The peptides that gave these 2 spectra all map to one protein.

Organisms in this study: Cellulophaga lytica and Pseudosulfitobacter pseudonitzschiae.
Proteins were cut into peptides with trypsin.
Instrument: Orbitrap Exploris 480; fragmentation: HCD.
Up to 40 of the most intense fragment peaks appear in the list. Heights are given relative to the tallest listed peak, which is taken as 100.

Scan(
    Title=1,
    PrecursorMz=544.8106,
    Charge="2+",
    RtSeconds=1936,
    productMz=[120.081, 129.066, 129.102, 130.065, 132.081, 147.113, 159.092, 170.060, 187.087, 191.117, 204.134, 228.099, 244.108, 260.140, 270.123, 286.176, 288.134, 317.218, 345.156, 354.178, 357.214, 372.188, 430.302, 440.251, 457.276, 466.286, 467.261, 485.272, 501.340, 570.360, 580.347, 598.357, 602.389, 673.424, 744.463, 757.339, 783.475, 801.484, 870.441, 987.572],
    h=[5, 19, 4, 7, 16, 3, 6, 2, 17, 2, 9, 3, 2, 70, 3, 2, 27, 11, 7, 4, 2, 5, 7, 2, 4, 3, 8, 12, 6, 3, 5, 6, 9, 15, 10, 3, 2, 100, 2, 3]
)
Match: TWGAATALLGK
Match confidence: 0.99
Other contenders: none
Peak annotations: y9 801.484; a2 260.140; b2 288.134; internal GA 129.066; y7 673.424; y3 317.218; y8 744.463; y2 204.134; y6 602.389; b3 345.156; y4 430.302; y5 501.340; W immonium 159.092; y1-18 129.102; b2-18 270.123; y1 147.113; y10 987.572; y9-18 783.475; internal WG 244.108; internal ATAL 357.214; internal TAL 286.176

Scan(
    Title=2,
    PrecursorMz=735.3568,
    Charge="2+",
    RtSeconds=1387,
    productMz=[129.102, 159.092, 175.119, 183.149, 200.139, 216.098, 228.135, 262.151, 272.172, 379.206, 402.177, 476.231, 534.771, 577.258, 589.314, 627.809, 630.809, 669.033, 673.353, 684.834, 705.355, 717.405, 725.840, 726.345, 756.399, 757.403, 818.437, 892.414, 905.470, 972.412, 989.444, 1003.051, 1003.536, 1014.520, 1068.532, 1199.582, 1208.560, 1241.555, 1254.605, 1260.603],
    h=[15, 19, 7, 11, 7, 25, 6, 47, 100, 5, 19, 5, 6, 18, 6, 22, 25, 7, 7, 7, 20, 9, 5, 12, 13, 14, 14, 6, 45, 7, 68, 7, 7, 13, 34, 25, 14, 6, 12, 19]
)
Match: TNWYSLKAEDSR
Match confidence: 0.99
Other contenders: none
Peak annotations: y2 262.151; y8 905.470; y9 1068.532; b2 216.098; y10^2+ 627.809; y6 705.355; b3 402.177; W immonium 159.092; y5 577.258; b10 1208.560; y7 818.437; y10 1254.605; parent-18^2+ 726.345; internal KA 200.139; y11^2+ 684.834; y1 175.119; y9^2+ 534.771

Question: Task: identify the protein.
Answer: RagB/SusD domain-containing protein (Celly_2490, F0RI26, Cellulophaga lytica).

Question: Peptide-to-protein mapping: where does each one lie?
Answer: TWGAATALLGK (213-223), TNWYSLKAEDSR (382-393).

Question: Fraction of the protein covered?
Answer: 23/576 residues (4%).